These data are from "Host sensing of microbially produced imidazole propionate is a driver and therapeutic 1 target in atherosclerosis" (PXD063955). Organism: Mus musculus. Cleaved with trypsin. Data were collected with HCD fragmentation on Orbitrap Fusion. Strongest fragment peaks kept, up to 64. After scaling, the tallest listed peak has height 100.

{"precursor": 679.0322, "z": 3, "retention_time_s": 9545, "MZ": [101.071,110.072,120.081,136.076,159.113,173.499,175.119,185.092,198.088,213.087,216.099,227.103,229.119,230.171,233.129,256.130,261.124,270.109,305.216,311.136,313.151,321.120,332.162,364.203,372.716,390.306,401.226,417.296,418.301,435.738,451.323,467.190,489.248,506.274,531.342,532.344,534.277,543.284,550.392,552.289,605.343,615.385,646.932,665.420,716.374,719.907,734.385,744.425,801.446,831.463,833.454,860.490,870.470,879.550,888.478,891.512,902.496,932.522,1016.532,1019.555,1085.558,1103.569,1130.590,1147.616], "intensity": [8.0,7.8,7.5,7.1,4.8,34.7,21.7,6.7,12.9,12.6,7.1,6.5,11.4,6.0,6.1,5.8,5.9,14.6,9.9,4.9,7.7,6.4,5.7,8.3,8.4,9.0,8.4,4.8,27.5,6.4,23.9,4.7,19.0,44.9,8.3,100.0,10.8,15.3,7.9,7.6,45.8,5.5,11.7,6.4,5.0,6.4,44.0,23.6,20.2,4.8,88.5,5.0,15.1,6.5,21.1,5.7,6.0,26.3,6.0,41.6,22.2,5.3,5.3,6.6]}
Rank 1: [TMTpro]-INPDGSQSVVEVPYAR (99%)
Theoretical neutral mass: 2034.0707 Da
Intensity explained: 73%
Backbone bonds with an ion: 12 of 15
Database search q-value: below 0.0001
Source protein: Protein canopy homolog 2 (Cnpy2, Q9QXT0)
Location: 58-73
Protein's organism: Mus musculus
Residues whose order the peaks leave open: P3-D4, P13-A15
Fragment matches: 175.12 = y1, 506.27 = y4, 605.34 = y5, 734.39 = y6, 833.45 = y7, 932.52 = y8, 1019.56 = y9, 1147.62 = y10, 418.30 = b1, 532.34 = b2, 744.43 = b4, 801.45 = b5, 888.48 = b6, 1016.53 = b7, 1103.57 = b8, 489.25 = y4-NH3, 716.37 = y6-H2O, 1130.59 = y10-NH3, 870.47 = b6-H2O, 1085.56 = b8-H2O, 390.31 = a1, 185.09 = PD-CO internal, 198.09 = SQ-H2O internal, 213.09 = PD internal, 216.10 = SQ internal, 229.12 = VE internal, 233.13 = PY-CO internal, 261.12 = PY internal, 270.11 = PDG internal, 332.16 = PYA internal, 101.07 = Imm-Q, 136.08 = Imm-Y, 305.22 = whole tag